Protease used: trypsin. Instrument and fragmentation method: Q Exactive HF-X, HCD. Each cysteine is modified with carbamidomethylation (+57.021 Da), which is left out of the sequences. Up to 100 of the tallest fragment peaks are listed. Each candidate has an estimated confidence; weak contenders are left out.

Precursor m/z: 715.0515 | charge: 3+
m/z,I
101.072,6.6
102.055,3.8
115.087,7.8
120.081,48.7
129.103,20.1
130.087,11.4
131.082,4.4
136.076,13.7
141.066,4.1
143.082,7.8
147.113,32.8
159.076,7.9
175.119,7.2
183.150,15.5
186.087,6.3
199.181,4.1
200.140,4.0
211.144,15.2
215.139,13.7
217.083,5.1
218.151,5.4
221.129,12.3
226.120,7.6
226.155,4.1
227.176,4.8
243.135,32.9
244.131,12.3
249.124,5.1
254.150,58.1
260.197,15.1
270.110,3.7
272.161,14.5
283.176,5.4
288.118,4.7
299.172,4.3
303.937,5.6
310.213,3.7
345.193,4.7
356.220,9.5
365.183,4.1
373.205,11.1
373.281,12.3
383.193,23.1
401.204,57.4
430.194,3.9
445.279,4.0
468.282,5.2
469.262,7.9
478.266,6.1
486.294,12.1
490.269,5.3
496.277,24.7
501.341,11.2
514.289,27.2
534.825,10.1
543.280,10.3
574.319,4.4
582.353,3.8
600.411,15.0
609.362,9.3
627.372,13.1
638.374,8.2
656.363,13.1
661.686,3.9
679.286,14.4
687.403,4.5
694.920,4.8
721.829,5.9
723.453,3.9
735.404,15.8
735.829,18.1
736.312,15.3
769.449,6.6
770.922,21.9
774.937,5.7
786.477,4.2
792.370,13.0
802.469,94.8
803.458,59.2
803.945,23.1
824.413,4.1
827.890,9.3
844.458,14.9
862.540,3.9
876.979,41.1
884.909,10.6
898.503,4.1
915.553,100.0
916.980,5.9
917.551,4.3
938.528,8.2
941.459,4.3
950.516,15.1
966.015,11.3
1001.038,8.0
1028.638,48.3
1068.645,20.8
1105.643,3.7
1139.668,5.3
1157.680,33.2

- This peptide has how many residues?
  Its length is 19 residues.

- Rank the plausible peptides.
  AATFFGCIGIDKFGEILKR
Confidence in the match: almost certain
Not ruled out: none close

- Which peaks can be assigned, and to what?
  102.055 -> immonium E, 115.087 -> a2+, 120.081 -> immonium F, 143.082 -> b2+, 175.119 -> y1+, 200.140 -> y3-NH3++, 226.120 -> b3-H2O+, 244.131 -> b3+, 638.374 -> y11++, 694.920 -> y12++, 774.937 -> y13++, 876.979 -> y15++, 950.516 -> y16++, 1001.038 -> y17++, 1105.643 -> y9+
Likely also present: GTIEILSDVQLIK [z=2] - 147.113 -> y1+, 159.076 -> b2+, 260.197 -> y2+, 272.161 -> b3+, 373.281 -> y3+, 401.204 -> b4+, 501.341 -> y4+, 514.289 -> b5+, 600.411 -> y5+, 627.372 -> b6+, 802.469 -> y7+, 915.553 -> y8+, 1028.638 -> y9+, 1157.680 -> y10+